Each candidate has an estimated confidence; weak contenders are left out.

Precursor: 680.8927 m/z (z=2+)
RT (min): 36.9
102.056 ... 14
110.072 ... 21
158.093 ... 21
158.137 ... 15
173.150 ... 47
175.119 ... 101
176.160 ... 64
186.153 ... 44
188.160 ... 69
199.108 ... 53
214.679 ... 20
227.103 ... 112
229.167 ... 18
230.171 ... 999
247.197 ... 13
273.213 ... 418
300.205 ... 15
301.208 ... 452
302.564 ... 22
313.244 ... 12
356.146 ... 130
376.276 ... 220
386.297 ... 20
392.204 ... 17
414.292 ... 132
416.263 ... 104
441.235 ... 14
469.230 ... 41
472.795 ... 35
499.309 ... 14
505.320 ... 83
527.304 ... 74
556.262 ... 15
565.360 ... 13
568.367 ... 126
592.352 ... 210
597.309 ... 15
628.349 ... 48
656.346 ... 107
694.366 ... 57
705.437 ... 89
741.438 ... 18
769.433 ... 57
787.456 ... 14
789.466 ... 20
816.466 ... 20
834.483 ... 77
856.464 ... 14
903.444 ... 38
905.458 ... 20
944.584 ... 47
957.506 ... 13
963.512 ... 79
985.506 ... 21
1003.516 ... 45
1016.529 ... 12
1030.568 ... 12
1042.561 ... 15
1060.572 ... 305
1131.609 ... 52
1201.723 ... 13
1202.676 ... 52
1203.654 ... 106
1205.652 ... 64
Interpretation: [+229.1629]-APEELSEK[+229.1629]
Certainty: 99%
Modifications: a TMT 6/10/11-plex tag on the N-terminus and a TMT 6/10/11-plex tag on K8
Formula: C54[13C]8H103N11[15N]2O20
Mass error: +4.2 ppm
Organism: Mus musculus
Precursor neutral mass: 1359.771 Da
Order taken from the database: P2-E3
Matched peaks:
* 102.056 = immonium E
* 199.108 = int. PE-CO
* 227.103 = int. PE
* 230.171 = tag ion
* 273.213 = a(1)
* 301.208 = b(1)
* 356.146 = int. PEE
* 376.276 = y(1)
* 469.230 = int. PEEL
* 499.309 = a(3)
* 505.320 = y(2)
* 527.304 = b(3)
* 556.262 = int. PEELS
* 592.352 = y(3)
* 628.349 = a(4)
* 656.346 = b(4)
* 705.437 = y(4)
* 741.438 = a(5)
* 769.433 = b(5)
* 816.466 = y(5)-H2O
* 834.483 = y(5)
* 856.464 = b(6)
* 957.506 = a(7)
* 985.506 = b(7)
* 1042.561 = y(7)-H2O
* 1060.572 = y(7)

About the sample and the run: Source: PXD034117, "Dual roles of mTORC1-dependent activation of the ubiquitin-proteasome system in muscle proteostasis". Species sampled: Mus musculus. Recorded for this sample: material: skeletal muscle. Enzyme used for proteolysis: trypsin. Instrument used: Q Exactive HF.